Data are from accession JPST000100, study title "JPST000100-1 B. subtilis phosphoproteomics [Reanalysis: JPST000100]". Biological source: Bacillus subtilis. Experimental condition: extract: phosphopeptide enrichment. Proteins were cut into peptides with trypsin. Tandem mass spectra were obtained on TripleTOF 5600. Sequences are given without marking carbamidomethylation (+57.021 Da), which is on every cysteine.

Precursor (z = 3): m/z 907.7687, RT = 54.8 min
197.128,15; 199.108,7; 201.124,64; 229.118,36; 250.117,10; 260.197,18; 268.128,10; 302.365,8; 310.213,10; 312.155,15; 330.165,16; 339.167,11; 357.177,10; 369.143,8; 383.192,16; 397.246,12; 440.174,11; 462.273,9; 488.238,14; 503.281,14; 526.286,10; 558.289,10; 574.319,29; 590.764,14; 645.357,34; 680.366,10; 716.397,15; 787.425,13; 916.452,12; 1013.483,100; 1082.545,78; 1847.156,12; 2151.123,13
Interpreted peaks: 197.128 (internal PV), 199.108 (internal PT), 201.124 (a2), 229.118 (b2), 260.197 (y2), 310.213 (internal PVL), 312.155 (b3-H2O), 330.165 (b3), 339.167 (internal NEI-H2O), 357.177 (internal NEI), 383.192 (b4-H2O), 397.246 (internal SPVL), 488.238 (b5), 503.281 (y4), 526.286 (internal PVLSE), 574.319 (y5), 590.764 (y11++), 645.357 (y6), 716.397 (y7), 787.425 (y8), 1082.545 (y11-H3PO4)
Top candidate: DITASPVLSETAPTSAPS[Phospho]EAAAANEIK
Probability: 90%
Not ruled out: nothing close
Mods: phosphorylation on S18
Formula: C112H186N29O47P
Precursor error: +1.8 ppm
Matched intensity: 68%
Bonds covered: 10 of 26
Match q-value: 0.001
Protein: PTS system mannose-specific EIIBCA component (manP, O31645)
Residues: 460-486
Organism: Bacillus subtilis
Residues whose order the peaks leave open: D1-I2, A4-S5, P6-A16, P17-E19, N24-E25, I26-K27